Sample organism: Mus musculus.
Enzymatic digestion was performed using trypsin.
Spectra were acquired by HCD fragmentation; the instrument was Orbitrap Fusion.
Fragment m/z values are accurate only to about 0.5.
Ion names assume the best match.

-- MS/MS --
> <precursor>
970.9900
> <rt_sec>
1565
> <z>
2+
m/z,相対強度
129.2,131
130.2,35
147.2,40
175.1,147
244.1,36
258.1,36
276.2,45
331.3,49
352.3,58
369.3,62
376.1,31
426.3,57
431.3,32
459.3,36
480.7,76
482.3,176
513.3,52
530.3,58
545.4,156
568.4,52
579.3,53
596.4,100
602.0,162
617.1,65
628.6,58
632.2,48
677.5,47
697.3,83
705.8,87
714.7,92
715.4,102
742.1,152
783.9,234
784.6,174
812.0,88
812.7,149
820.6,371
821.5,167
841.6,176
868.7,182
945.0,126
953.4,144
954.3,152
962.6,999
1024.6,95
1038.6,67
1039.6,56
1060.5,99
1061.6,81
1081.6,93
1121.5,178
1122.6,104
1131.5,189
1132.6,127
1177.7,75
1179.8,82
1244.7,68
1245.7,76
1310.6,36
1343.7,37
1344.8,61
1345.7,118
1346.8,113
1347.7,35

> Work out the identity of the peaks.
y1 at 175.1 | y4 at 426.3 | y5 at 513.3 | y8 at 820.6 | y10 at 1060.5 | y11 at 1131.5 | y12 at 1244.7 | y13 at 1345.7 | y14++ at 742.1 | b5 at 459.3 | b6 at 596.4 | b7 at 697.3 | b11 at 1121.5 | b6-NH3 at 579.3 | a5 at 431.3 | a6 at 568.4 | y8 isotope at 821.5 | y10 isotope at 1061.6 | b11 isotope at 1122.6 | y11 isotope at 1132.6 | y13 isotope at 1346.8

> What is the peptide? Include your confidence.
SNGSLHTLACHPPLSPGPR
Match probability: 98%
Competing matches: none close

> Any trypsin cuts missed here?
No missed cleavages.

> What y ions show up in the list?
y1, y4, y5, y8, y10, y11, y12, y13 and y14.

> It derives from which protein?
NEDD4-binding protein 3 (N4bp3, Q8C7U1), residues 141 to 159.

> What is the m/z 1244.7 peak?
What appears at m/z 1244.7 is y12, namely the last 12 residues (LACHPPLSPGPR), charge 1+.